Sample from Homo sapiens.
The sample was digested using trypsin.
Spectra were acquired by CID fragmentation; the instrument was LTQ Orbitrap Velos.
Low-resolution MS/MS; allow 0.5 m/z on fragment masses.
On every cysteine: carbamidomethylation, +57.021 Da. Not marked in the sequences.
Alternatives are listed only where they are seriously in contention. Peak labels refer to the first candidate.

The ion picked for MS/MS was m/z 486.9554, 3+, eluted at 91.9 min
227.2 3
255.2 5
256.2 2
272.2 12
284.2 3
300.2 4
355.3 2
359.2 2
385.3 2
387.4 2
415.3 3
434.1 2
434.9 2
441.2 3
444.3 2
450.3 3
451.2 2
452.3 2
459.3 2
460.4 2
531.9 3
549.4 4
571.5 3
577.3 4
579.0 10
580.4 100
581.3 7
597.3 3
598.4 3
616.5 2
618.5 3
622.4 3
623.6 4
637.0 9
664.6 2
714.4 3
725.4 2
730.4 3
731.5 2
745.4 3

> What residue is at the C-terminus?
The residue is arginine (R).

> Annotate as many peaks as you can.
597.3 = y5 | 725.4 = y6 +Q | 580.4 = y10(2+) | 637.0 = y11(2+) +L | 300.2 = b2 +WL | 272.2 = a2

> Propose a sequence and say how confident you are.
WLPTHVQVTVLR[+10.0083]
Reliability: 98%

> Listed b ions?
b2.

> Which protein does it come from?
Rab11 family-interacting protein 5 (RAB11FIP5, Q9BXF6), residues 16 to 27.